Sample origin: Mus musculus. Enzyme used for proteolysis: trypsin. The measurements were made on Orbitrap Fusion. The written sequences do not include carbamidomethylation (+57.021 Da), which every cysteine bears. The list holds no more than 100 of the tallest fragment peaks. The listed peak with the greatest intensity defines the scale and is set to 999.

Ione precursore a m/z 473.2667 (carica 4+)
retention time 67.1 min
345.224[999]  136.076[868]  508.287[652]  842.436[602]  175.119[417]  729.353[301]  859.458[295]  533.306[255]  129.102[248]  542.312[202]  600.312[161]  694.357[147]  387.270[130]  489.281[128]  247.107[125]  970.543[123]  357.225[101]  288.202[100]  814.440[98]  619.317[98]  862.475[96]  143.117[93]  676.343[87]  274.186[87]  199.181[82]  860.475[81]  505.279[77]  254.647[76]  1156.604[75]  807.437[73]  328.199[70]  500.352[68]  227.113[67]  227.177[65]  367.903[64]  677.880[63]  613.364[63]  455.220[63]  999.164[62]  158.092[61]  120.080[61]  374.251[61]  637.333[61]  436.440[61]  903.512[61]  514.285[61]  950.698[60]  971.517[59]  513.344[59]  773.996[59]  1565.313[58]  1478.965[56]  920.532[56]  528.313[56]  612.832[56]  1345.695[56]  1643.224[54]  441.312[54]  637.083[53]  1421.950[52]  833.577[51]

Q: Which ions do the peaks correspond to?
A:
  175.119 y1
  288.202 y2
  345.224 y3
  508.287 y4
  254.647 y4++
  637.333 y5
  694.357 y6
  807.437 y7
  357.225 b3
  600.312 b5
  729.353 b6
  842.436 b7
  542.312 b9++
  158.092 y1-NH3
  328.199 y3-NH3
  619.317 y5-H2O
  676.343 y6-H2O
  227.113 b2-NH3
  533.306 b9-H2O++
  814.440 a7
  199.181 int LI-CO
  227.177 int LI
  136.076 immonium Y

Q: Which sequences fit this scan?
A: SRLDQELKLIGEYGLR - 99%

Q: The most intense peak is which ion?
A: m/z 345.224 is labelled y3, which refers to the last 3 residues (GLR), charge 1+.